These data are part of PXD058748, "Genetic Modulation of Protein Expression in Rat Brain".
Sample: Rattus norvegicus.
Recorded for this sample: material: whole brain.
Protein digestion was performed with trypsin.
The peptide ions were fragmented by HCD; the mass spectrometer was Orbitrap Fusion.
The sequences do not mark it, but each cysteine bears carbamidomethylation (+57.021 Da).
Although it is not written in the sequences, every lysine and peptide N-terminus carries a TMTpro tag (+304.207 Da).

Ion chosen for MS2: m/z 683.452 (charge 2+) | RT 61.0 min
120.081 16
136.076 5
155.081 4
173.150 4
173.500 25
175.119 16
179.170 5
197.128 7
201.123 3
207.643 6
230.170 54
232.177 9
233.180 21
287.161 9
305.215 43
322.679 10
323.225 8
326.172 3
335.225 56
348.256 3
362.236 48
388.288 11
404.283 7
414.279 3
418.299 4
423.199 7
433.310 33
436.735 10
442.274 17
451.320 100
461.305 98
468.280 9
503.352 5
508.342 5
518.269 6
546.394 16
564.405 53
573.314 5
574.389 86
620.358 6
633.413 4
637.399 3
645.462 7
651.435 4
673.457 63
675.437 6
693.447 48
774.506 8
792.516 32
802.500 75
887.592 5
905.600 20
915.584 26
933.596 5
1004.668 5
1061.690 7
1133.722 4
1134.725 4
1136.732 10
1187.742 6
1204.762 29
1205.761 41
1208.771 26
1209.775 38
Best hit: GVIVELK (99%)
Formula: C51[13C]14H114N10[15N]4O16 | Calculated monoisotopic mass: 1364.8888 Da | Explained intensity: 59% | Bonds covered: 6 of 6 | Order not fixed by the main ion series: none
Fragment ions:
y1	451.32
b2	461.31
b3	574.39
b5	802.50
b4	673.46
y2	564.41
y3	693.45
b1	362.24
cleaved tag	305.22
a2	433.31
y4	792.52
b6	915.58
y5	905.60
a3	546.39
y4-H2O	774.51
a4	645.46
y3-H2O	675.44
y6	1004.67
y5-H2O	887.59